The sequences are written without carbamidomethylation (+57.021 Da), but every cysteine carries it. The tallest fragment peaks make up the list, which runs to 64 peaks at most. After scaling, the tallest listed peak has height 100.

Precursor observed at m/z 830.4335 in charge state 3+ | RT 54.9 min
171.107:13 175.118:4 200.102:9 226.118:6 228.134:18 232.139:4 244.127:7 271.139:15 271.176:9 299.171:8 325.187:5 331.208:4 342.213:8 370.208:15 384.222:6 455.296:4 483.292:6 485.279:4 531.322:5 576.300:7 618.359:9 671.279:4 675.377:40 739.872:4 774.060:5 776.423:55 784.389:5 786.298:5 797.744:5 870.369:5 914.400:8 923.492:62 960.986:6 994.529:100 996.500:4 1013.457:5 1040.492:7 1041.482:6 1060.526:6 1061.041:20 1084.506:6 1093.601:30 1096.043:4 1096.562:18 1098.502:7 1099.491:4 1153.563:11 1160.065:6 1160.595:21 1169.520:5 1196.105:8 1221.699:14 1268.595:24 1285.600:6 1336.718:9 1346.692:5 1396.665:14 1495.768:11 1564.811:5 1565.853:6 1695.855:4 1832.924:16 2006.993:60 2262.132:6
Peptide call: VAGAAISSHMDIDKVAFTGSTVVGR
Reliability: 0.99
PTMs: none; Formula: C107H177N31O35S; Theoretical neutral mass: 2488.2744 Da; Mass error: +1.7 ppm; Cleavages seen: 20 of 24; From protein: Aldehyde dehydrogenase (SMACR_08869, A0A8S8ZEQ2); Location: 225-249; Observed mass: 2488.279 Da
Ions assigned: y(10) = 994.529; y(9) = 923.492; y(19) = 2006.993; y(8) = 776.423; y(7) = 675.377; y(11) = 1093.601; b(13) = 1268.595; b(3) = 228.134; y(17) = 1832.924; b(5) = 370.208; internal-AGAA = 271.139; b(14) = 1396.665; y(12) = 1221.699; b(12) = 1153.563; b(15) = 1495.768; y(6) = 618.359; a(4) = 271.176; y(13) = 1336.718; internal-AGA = 200.102; b(4) = 299.171; a(5) = 342.213; b(11) = 1040.492; internal-DK = 244.127; y(20)^2+ = 1060.526; b(6) = 483.292; y(22) = 2262.132; y(15) = 1564.811; y(5) = 531.322; a(6) = 455.296; y(16) = 1695.855; y(2) = 232.139; y(3) = 331.208; y(1) = 175.118; b(15)-17^2+ = 739.872; y(21)^2+ = 1096.043

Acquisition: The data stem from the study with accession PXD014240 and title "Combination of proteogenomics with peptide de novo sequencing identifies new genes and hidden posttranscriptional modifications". The sample material stems from Sordaria macrospora. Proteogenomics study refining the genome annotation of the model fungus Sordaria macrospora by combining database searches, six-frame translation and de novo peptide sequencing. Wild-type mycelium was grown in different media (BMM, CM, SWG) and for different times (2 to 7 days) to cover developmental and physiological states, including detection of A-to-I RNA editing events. Conditions of this sample: strain: R19027 (wild type); genotype: wild type; genome: PRJNA391581; material: mycelium; time: 7 days; medium: BMM liquid medium; method: trypsin digestion, pH 8. The protein sample was treated with trypsin for digestion.